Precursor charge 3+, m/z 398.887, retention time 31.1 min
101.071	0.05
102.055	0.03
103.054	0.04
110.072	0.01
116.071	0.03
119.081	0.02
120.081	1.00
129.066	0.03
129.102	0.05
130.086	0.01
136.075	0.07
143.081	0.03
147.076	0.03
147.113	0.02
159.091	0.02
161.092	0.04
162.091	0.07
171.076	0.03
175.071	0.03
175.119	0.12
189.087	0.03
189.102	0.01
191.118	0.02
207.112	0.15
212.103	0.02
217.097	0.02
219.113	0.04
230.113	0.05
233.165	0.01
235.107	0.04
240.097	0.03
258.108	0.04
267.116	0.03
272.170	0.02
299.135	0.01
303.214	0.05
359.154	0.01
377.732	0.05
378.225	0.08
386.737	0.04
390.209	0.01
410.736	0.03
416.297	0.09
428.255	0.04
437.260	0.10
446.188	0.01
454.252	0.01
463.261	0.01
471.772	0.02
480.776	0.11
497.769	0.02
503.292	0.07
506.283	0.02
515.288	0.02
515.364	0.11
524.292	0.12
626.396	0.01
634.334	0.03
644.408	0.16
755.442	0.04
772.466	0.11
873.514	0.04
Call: FSSTQEVIKR - firm, 99%
Mods: none | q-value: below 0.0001 | Protein's organism: Marchantia polymorpha | Neutral mass: 1193.639 Da | Stretches of unproven order: none
Annotation: 101.071 is imm(Q) | 102.055 is imm(E) | 120.081 is imm(F) | 147.076 is int. SS-CO | 161.092 is int. ST-CO | 171.076 is int. ST-H2O | 175.071 is int. SS | 175.119 is y1 | 189.087 is int. ST | 207.112 is a2 | 212.103 is int. TQ-H2O | 217.097 is b2-H2O | 230.113 is int. TQ | 235.107 is b2 | 240.097 is int. QE-H2O | 258.108 is int. QE | 303.214 is y2 | 359.154 is int. TQE | 377.732 is y6-H2O^2+ | 378.225 is y6-NH3^2+ | 386.737 is y6^2+ | 416.297 is y3 | 428.255 is y7-H2O^2+ | 437.260 is y7^2+ | 446.188 is int. STQE | 471.772 is y8-H2O^2+ | 480.776 is y8^2+ | 515.288 is y9-H2O^2+ | 515.364 is y4 | 524.292 is y9^2+ | 626.396 is y5-H2O | 644.408 is y5 | 755.442 is y6-NH3 | 772.466 is y6 | 873.514 is y7

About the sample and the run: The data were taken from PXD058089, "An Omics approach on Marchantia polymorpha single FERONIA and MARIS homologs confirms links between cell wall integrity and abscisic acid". The analysed material came from Marchantia polymorpha. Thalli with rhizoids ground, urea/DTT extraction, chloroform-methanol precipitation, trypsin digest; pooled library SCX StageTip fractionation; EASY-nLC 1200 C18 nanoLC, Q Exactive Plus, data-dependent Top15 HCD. Experimental condition: run type: fraction series; material: thallus with rhizoids; pooled conditions: Tak-1, Tak-2, Mpfer-1, Mpmri-1; extract: strong cation exchange fractionation; fraction: SCX fraction 8. Proteins were cut into peptides with trypsin. MS2 spectra: HCD, acquired on Q Exactive Plus.